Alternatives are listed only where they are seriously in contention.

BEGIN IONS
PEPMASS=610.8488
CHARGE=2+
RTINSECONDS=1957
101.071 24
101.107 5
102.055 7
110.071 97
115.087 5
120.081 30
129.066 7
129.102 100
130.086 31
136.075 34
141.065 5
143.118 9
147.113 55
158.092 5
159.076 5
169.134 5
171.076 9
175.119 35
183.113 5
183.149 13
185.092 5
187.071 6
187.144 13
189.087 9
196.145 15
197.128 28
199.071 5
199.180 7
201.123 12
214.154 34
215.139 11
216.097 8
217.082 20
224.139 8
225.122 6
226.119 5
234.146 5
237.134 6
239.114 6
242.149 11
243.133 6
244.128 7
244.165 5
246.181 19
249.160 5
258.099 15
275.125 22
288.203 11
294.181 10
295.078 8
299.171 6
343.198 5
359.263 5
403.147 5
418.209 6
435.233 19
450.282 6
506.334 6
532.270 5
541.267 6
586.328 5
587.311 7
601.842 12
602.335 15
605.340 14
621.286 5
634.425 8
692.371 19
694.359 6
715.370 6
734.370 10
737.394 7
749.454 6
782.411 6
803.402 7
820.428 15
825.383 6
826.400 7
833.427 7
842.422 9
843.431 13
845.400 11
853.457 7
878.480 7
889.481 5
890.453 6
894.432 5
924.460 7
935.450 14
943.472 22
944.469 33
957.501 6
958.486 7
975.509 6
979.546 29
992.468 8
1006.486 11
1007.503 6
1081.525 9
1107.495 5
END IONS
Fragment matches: 129.10 = y1-H2O | 147.11 = y1 | 214.15 = a2 | 130.09 = y1-NH3 | 120.08 = immonium F | 979.55 = y8 | 101.07 = a1 | 246.18 = y2 | 602.34 = p-NH3^2 | 601.84 = p-H2O^2 | 845.40 = b7-NH3 | 242.15 = b2 | 634.43 = y5 | 224.14 = b2-H2O | 102.06 = immonium E | 958.49 = b8-NH3 | 715.37 = b6 | 749.45 = y6 | 957.50 = b8-H2O | 975.51 = b8 | 506.33 = y4 | 225.12 = b2-NH3 | 101.11 = immonium K | 343.20 = b3 | 359.26 = y3
Possible identities:
- QLTEDKFIVK, 0.99
PTMs: none | Calculated mass: 1219.6812 Da | Error: +1.5 ppm | Cleavages seen: 8 of 9 | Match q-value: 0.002 | Protein: 26S proteasome regulatory subunit 10B (A0A3S8NV04) | Protein positions: 67-76

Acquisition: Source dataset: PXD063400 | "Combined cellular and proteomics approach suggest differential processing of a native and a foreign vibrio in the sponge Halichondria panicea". Taxonomy: Halichondria panicea. The sample: material: dissociated sponge cells. The protein sample was treated with trypsin for digestion. Fragment spectra were generated by HCD and measured on Q Exactive Plus.